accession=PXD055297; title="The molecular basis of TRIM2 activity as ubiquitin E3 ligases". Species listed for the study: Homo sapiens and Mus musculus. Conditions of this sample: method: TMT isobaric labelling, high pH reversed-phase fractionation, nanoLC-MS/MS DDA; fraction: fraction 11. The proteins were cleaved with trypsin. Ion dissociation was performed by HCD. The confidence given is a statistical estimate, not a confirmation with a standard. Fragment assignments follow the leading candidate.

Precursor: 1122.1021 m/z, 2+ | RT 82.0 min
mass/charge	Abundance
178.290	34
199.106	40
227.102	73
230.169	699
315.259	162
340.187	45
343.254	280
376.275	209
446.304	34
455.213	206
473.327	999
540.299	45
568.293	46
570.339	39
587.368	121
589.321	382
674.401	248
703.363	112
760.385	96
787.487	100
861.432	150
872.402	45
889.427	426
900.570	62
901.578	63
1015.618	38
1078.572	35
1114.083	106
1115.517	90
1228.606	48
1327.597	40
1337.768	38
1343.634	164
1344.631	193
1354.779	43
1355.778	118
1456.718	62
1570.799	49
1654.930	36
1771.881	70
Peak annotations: 376.28 = y(1) +K[TMT6plex] | 473.33 = y(2) +P | 587.37 = y(3) +N | 674.40 = y(4) +S | 787.49 = y(5) +I | 900.57 = y(6) +I | 1354.78 = y(10) | 343.25 = b(1) +[TMT6plex]-L | 589.32 = b(3) +MD | 703.36 = b(4) +N | 760.39 = b(5) +G | 889.43 = b(6) +E | 1115.52 = b(8) +PE | 1228.61 = b(9) +L | 1343.63 = b(10) +D | 1456.72 = b(11) +I | 570.34 = y(3)-NH3 | 872.40 = b(6)-NH3 | 315.26 = a(1) | 446.30 = a(2) | 861.43 = a(6) | 199.11 = EP-CO internal | 227.10 = EP internal | 340.19 = PEL internal | 455.21 = PELD internal | 568.29 = PELDI internal | 230.17 = cleaved tag | 901.58 = y(6) M+1 | 1344.63 = b(10) M+1
Candidate sequences:
* [TMT6plex]-LMDNGEPELDIISNPK[TMT6plex] (99%)
Modifications: a TMT 6/10/11-plex tag on the N-terminus and a TMT 6/10/11-plex tag on K16 | Calculated monoisotopic mass: 2242.1921 Da | Error: -1.1 ppm | Bond coverage: 13 of 15 | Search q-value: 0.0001 | Source protein: ATPase MORC2A (Morc2a, Q69ZX6) | Position in protein: 206-221 | Taxon: Mus musculus